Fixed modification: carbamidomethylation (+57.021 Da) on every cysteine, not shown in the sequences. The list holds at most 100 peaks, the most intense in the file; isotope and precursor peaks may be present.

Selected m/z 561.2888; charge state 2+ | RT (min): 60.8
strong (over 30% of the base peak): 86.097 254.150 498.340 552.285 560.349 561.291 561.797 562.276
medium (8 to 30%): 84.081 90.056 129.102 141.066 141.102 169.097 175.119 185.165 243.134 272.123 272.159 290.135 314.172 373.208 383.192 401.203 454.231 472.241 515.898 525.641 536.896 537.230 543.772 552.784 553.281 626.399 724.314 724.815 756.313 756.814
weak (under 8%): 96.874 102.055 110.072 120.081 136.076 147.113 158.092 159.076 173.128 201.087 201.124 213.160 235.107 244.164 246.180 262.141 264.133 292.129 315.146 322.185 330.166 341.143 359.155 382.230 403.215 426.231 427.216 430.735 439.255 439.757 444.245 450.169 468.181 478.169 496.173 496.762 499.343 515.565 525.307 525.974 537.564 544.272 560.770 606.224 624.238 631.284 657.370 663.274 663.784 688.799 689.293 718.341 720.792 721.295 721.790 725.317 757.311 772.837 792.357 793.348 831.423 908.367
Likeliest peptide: EDNHQPLLR (99%)
PTMs: none | Calculated mass: 1120.5625 Da | Precursor mass error: +0.5 ppm | Bond coverage: 7 of 8 | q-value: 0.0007 | Measured neutral mass: 1120.563 Da | Residues the ladder does not order: none
Peak labels:
| m/z | ion |
|---|---|
| 86.10 | imm. L/I |
| 102.06 | a1 |
| 110.07 | imm. H |
| 158.09 | y1-NH3 |
| 175.12 | y1 |
| 382.23 | y6++ |
| 430.74 | y7-NH3++ |
| 439.26 | y7++ |
| 439.76 | y7++ 13C |
| 468.18 | a4 |
| 478.17 | b4-H2O |
| 496.17 | b4 |
| 496.76 | y8++ |
| 498.34 | y4 |
| 499.34 | y4 13C |
| 552.29 | precursor-H2O++ |
| 552.78 | precursor-H2O++ 13C |
| 553.28 | precursor-H2O++ 13C2 |
| 561.29 | precursor++ |
| 561.80 | precursor++ 13C |
| 606.22 | b5-H2O |
| 624.24 | b5 |
| 626.40 | y5 |
| 721.30 | b6 |

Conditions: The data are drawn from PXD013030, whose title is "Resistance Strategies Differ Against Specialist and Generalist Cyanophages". Sample details: organism: Synechococcus; treatment: cyanophage infection. Protease for the digest: trypsin. The fragmentation method was HCD, and the measurements were made on Q Exactive.